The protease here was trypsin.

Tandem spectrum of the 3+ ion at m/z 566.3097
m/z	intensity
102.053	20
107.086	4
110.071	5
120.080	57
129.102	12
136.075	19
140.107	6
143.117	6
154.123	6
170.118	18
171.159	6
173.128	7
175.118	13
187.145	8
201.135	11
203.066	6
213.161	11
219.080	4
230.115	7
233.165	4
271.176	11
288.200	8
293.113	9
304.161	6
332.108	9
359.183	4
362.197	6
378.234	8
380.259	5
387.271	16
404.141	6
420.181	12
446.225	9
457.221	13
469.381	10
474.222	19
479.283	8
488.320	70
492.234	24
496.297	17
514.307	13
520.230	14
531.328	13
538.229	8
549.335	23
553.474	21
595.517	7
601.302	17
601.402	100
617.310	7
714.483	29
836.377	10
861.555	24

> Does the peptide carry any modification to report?
No modification to report.

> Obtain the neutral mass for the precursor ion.
A neutral mass of 1695.907 Da follows from (m/z − 1.00728) × 3.

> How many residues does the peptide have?
Number of residues: 14.

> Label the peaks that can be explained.
imm. E 102.053
imm. F 120.080
imm. Y 136.075
y1 175.118
internal-SD 203.066
b2 213.161
y2-NH3 271.176
y2 288.200
internal-EY 293.113
internal-SDE 332.108
y3 387.271
y4 488.320
y5 601.402
y6 714.483
b7 836.377
y7 861.555

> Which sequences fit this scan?
  VLSDEYEFIITVLR (confidence 0.99)